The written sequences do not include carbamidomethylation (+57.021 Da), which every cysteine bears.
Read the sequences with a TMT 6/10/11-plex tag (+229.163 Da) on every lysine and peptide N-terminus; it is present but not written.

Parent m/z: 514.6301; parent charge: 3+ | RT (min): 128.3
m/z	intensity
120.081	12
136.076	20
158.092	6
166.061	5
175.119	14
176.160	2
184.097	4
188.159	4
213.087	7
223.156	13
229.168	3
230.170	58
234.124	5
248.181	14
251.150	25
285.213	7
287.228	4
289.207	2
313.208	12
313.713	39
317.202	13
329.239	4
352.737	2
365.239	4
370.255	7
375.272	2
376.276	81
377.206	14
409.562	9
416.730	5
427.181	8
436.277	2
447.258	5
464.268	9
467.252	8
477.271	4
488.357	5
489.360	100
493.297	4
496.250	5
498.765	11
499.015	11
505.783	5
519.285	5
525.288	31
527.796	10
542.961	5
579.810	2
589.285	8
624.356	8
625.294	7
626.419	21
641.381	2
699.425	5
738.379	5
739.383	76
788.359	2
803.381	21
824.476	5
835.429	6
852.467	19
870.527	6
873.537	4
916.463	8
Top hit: M(+15.99)PDVDLHLK
Est. probability: 0.99
Modified residues: oxidation on M1
Molecular formula: C63[13C]8H118N14[15N]2O19S
Mass error: -0.3 ppm
Explained intensity: 60%
Bond coverage: 6 of 8
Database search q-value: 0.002
Protein: Neuroblast differentiation-associated protein AHNAK (AHNAK, Q09666)
Organism: Homo sapiens
Observed mass: 1540.868 Da
Residues the ladder does not order: P2-D3, V4-D5
Ion assignments:
230.170  tag ion
313.713  y3(2+)
370.255  y4(2+)
376.276  y1
377.206  b1
427.181  int PDVD
489.360  y2
493.297  precursor-CH4SO(3+)
525.288  b3-CH4SO
589.285  b3
624.356  b4-CH4SO
626.419  y3
739.383  b5-CH4SO
803.381  b5
852.467  b6-CH4SO
916.463  b6

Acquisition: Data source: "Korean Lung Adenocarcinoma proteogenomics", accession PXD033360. The sample is from Homo sapiens. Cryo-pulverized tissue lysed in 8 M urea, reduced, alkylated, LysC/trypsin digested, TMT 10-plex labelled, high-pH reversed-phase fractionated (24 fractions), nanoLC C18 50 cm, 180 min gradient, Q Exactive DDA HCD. Sample conditions: material: lung tissue; clinical group: never-smoker lung adenocarcinoma without EGFR or ALK alteration; extract: tryptic peptides, high-pH reversed-phase fraction, global proteome; fraction: 14. The protease used was trypsin. MS/MS on Q Exactive, fragmentation by HCD.